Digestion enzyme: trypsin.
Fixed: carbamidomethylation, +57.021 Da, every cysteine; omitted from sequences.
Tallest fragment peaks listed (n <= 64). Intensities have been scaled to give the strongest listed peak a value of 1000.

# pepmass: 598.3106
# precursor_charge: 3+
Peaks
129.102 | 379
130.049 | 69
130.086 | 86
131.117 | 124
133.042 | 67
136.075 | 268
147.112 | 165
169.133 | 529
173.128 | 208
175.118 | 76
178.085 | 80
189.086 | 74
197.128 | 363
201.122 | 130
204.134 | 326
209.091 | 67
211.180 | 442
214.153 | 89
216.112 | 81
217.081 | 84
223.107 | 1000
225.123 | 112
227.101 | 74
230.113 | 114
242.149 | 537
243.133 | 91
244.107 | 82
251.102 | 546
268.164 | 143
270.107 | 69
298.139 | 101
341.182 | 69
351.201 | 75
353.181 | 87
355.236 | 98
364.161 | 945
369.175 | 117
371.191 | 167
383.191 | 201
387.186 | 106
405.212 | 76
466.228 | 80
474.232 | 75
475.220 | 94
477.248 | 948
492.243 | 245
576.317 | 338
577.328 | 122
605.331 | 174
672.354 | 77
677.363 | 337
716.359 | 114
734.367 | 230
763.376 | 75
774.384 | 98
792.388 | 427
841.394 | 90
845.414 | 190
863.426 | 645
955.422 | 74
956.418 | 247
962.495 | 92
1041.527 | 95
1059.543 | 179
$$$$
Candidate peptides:
#1 SYIQLEPVADTVICGK (confident, 99%)
Precursor mass error: +1.3 ppm
Intensity explained: 83%
Cleavages seen: 13 of 15
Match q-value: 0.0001
Measured neutral mass: 1791.910 Da
Residues whose order the peaks leave open: S1-Y2, I3-Q4
Interpreted peaks: 129.102 = y1-H2O, 130.086 = y1-NH3, 133.042 = imm. C(cam), 136.075 = imm. Y, 147.112 = y1, 169.133 = int PV-CO, 173.128 = int TV-CO, 189.086 = int DT-CO, 197.128 = int PV, 201.122 = int TV, 204.134 = y2, 209.091 = int EP-H2O, 214.153 = int IQ-CO, 217.081 = int DT, 223.107 = a2, 225.123 = int LE-H2O, 227.101 = int EP, 242.149 = int IQ, 243.133 = int LE, 251.102 = b2, 268.164 = int PVA, 353.181 = int QLE-H2O, 364.161 = y3, 371.191 = int QLE, 383.191 = int PVAD, 387.186 = int VADT, 405.212 = int YIQ, 474.232 = b4-H2O, 475.220 = b4-NH3, 477.248 = y4, 492.243 = b4, 576.317 = y5, 605.331 = b5, 677.363 = y6, 716.359 = b6-H2O, 734.367 = b6, 774.384 = y7-H2O, 792.388 = y7, 845.414 = y8-H2O, 863.426 = y8, 962.495 = y9, 1041.527 = y10-H2O, 1059.543 = y10